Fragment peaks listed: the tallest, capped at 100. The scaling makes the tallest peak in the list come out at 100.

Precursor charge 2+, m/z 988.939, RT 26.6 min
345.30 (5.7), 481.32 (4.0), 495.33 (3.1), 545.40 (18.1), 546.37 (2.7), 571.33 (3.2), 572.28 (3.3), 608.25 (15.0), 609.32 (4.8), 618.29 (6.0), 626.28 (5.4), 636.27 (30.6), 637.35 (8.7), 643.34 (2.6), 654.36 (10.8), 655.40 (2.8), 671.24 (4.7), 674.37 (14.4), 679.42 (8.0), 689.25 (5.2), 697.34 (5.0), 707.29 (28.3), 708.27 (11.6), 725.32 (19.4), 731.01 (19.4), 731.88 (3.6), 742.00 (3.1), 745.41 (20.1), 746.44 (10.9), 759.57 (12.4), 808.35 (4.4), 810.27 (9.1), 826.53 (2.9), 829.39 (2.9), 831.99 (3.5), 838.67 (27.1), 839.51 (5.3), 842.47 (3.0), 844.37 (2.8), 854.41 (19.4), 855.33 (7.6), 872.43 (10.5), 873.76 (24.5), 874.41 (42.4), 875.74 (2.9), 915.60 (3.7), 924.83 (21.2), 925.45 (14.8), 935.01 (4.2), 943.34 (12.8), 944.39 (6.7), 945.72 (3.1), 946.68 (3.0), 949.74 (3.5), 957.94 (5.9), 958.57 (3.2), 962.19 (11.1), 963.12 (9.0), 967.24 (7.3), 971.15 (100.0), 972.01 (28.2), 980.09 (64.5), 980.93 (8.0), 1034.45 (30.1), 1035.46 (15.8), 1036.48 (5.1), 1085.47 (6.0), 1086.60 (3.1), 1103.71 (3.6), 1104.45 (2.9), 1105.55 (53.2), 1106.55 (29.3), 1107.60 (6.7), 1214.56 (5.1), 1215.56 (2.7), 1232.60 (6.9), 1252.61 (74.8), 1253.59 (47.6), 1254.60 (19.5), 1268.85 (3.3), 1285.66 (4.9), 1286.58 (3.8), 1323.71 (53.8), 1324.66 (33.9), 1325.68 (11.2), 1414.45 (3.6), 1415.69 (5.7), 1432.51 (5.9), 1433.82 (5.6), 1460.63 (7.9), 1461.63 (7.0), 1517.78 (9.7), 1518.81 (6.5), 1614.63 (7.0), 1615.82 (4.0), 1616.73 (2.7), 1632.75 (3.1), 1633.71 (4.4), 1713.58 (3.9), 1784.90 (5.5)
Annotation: y3 +VAR (345.30) | y5 +AE (545.40) | y6 +E (674.37) | y7 +A (745.41) | y8 +E (874.41) | y9 +C(+57.02) (1034.45) | y10 +A (1105.55) | y11 +F (1252.61) | y12 +A (1323.71) | y13 +H (1460.63) | y13(2+) (731.01) | y14 +G (1517.78) | y14(2+) (759.57) | y15(2+) +T (810.27) | y16(2+) +G (838.67) | y18(2+) +TA (924.83) | b7 (654.36) | b8 +A (725.32) | b9 +F (872.43) | b10 +A (943.34) | b12 +C(+57.02)E (1232.60) | b14 +AE (1432.51) | b16 +AE (1632.75) | b7-H2O (636.27) | b8-H2O (707.29) | b9-H2O (854.41) | b10-H2O (925.45) | b11-H2O (1085.47) | b12-H2O (1214.56) | b13-H2O (1285.66) | b16-H2O (1614.63) | b18-H2O (1784.90) | a7 (626.28) | a8 (697.34) | precursor-H2O(2+) (980.09) | y5 M+1 (546.37) | b7-H2O M+1 (637.35) | b7 M+1 (655.40) | b8-H2O M+1 (708.27) | y7 M+1 (746.44) | b9-H2O M+1 (855.33) | b10 M+1 (944.39) | y9 M+1 (1035.46) | b11-H2O M+1 (1086.60) | y10 M+1 (1106.55) | b12-H2O M+1 (1215.56) | y11 M+1 (1253.59) | b13-H2O M+1 (1286.58) | y12 M+1 (1324.66) | y13 M+1 (1461.63) | y14 M+1 (1518.81) | b16-H2O M+1 (1615.82)
Assignment: ETAGTGHAFAC(+57.02)EAEAEVAR
Probability: 99%
Matched intensity: 70%; Backbone bonds with an ion: 14 of 18; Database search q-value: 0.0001; Protein: Kinteoplast poly(A) polymerase complex 1 subunit (Tb11.01.7510, Q381K1); Protein positions: 419-437; Taxon: Trypanosoma brucei; Measured neutral mass: 1975.863 Da; Stretches of unproven order: T2-A3, A15-E16, V17-R19

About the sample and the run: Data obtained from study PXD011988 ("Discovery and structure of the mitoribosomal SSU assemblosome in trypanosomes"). The sample originates from Trypanosoma brucei brucei TREU927. The sample: strain: TREU927; material: affinity-purified mitoribosomal small subunit assembly intermediate. enzyme=trypsin. Note that the instrument was LTQ Orbitrap Elite. Fragment m/z values are accurate only to about 0.5.